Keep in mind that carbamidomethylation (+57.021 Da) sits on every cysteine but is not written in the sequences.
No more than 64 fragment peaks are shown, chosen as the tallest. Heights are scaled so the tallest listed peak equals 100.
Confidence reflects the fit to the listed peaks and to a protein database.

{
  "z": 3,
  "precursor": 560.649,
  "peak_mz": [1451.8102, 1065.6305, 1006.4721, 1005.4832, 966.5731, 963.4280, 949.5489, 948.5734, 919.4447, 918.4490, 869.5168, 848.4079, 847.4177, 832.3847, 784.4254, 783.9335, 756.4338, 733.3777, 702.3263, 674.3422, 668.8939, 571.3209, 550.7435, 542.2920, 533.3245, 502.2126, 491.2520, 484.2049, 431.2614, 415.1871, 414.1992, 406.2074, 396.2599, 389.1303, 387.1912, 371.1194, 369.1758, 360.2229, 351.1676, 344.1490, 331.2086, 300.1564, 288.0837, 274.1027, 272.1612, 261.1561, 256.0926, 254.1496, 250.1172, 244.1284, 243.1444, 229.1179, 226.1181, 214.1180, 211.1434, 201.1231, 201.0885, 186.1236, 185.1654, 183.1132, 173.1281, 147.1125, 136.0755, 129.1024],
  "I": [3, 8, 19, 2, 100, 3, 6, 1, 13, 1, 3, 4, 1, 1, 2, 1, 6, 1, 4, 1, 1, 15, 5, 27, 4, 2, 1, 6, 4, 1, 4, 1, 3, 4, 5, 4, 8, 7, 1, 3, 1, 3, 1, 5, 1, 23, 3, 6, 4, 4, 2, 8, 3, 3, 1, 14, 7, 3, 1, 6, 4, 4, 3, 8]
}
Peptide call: LDDGTIVPLGKPVNNK
Chance of being right: 98%
Chemical formula: C74H126N20O24
Theoretical neutral mass: 1678.9254 Da
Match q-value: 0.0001
From protein: Poly [ADP-ribose] polymerase (LOC113495048, A0A7E5VMM1)
Protein positions: 954-969
Taxon: Trichoplusia ni
Order not fixed by the main ion series: G4-T5, G10-K11, P12-N14
Ion assignments: {"y(1)+": 147.1125, "y(2)+": 261.1561, "y(5)+": 571.3209, "y(7)+": 756.4338, "y(8)+": 869.5168, "y(9)+": 966.5731, "y(10)+": 1065.6305, "y(10)++": 533.3245, "y(13)++": 668.8939, "y(14)+": 1451.8102, "y(15)++": 783.9335, "b(2)+": 229.1179, "b(3)+": 344.1490, "b(5)+": 502.2126, "y(1)-H2O+": 129.1024, "y(2)-H2O+": 243.1444, "y(2)-NH3+": 244.1284, "y(9)-NH3+": 949.5489, "b(5)-H2O+": 484.2049, "a(2)+": 201.1231, "internal GK": 186.1236, "internal PL": 211.1434, "internal VN": 214.1180, "internal GTI-H2O": 254.1496, "internal DGT-H2O": 256.0926, "internal GTI": 272.1612, "internal DGT": 274.1027, "internal DDG": 288.0837, "internal DDGT": 389.1303, "internal PLGK": 396.2599}

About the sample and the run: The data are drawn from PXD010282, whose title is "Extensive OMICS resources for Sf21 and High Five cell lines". Species in the dataset: Spodoptera frugiperda and Trichoplusia ni. Sample conditions: strain: High Five; material: cells; extract: tryptic peptides, high pH reversed-phase prefractionated; method: MaxQuant Andromeda peak list, HCD FTMS. The digest was prepared with trypsin. Multiply charged fragments may be listed at their singly charged m/z, since the data were charge-deconvoluted.